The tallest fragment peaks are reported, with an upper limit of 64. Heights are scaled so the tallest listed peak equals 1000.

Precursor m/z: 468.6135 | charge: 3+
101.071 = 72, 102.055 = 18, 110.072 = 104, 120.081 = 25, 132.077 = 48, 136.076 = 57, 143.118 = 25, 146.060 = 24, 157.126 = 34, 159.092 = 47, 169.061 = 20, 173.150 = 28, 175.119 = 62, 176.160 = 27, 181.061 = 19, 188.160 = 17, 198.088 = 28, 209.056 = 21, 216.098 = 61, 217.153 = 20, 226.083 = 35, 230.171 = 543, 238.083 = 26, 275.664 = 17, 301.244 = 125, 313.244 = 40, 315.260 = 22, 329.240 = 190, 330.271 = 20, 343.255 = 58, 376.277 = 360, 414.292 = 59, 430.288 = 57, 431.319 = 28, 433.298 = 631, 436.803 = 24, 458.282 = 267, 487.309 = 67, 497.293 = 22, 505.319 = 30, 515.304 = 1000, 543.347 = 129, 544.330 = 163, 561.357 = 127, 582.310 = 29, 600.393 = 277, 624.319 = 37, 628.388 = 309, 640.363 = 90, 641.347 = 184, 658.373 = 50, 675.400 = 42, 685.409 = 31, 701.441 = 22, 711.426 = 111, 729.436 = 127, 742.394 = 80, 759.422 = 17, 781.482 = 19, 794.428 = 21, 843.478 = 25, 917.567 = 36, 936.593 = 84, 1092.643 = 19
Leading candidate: (+229.16)-VEGITNQGK(+229.16)
How sure: confident
Other candidates: none
Calculated monoisotopic mass: 1402.8186 Da
Share of listed intensity explained: 76%
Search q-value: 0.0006
Taxon: Homo sapiens
Measured neutral mass: 1402.819 Da
Residues the ladder does not order: none
Peaks accounted for:
101.071: imm(Q)
102.055: imm(E)
198.088: internal-TN-H2O
216.098: internal-TN
217.153: y(2)^2
230.171: intact tag
301.244: a(1)
329.240: b(1)
376.277: y(1)
430.288: a(2)
433.298: y(2)
458.282: b(2)
487.309: a(3)
497.293: b(3)-H2O
515.304: b(3)
543.347: y(3)-H2O
544.330: y(3)-NH3
561.357: y(3)
600.393: a(4)
628.388: b(4)
658.373: y(4)-NH3
675.400: y(4)
701.441: a(5)
711.426: b(5)-H2O
729.436: b(5)
759.422: y(5)-NH3
843.478: b(6)

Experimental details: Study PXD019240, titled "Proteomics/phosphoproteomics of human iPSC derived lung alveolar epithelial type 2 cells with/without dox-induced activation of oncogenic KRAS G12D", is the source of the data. The material is from Homo sapiens. The sample: strain: iPSC line with NKX2-1 GFP and SFTPC tdTomato reporters; material: iPSC-derived alveolar epithelial type 2 cells; genotype: doxycycline-inducible KRAS G12D in AAVS1; extract: whole proteome; tmt mix: doxycycline vs vehicle. Protease for the digest: trypsin. The spectra were recorded on Q Exactive HF-X. Fragments with a clear isotope pattern were recalculated as singly charged ions.